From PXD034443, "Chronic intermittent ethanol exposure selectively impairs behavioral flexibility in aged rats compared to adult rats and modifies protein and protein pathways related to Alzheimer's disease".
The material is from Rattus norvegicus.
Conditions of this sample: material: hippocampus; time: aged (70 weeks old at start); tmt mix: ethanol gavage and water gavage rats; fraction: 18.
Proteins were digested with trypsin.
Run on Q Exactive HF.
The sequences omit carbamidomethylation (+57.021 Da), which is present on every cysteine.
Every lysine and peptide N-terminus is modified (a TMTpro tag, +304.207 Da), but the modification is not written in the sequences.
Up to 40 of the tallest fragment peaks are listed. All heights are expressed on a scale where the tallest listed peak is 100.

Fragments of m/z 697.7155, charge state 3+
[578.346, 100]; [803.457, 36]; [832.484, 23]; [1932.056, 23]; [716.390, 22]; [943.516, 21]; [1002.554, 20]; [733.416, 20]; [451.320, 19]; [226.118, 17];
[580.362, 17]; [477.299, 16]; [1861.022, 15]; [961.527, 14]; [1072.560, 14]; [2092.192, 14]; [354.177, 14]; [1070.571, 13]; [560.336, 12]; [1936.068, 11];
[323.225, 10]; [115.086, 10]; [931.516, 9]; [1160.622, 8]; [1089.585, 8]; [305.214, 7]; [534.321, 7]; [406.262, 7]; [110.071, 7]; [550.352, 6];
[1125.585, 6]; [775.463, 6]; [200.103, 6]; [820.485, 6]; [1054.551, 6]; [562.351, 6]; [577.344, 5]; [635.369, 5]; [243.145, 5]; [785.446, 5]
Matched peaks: 451.320 y1 +K; 580.362 y2 +E; 733.416 y3 +H(+15.99); 832.484 y4 +V; 961.527 y5 +E; 1089.585 y6 +Q; 1160.622 y7 +A; 406.262 b1 +T; 477.299 b2 +A; 578.346 b3 +T; 803.457 b5 +PQ; 931.516 b6 +Q; 1002.554 b7 +A; 562.351 y2-18; 716.390 y3-17; 943.516 y5-18; 1072.560 y6-17; 560.336 b3-18; 785.446 b5-18; 550.352 a3; 775.463 a5; 200.103 int. QA; 226.118 int. PQ; 354.177 int. PQQ; 110.071 immonium H; 305.214 intact tag
ID: TATPQQAQEVH(+15.99)EK [90%]
PTMs: oxidation on H11; Molecular formula: C77[13C]14H149N21[15N]4O30; Mass error: -0.3 ppm; Share of listed intensity explained: 77%; Cleavages seen: 11 of 12; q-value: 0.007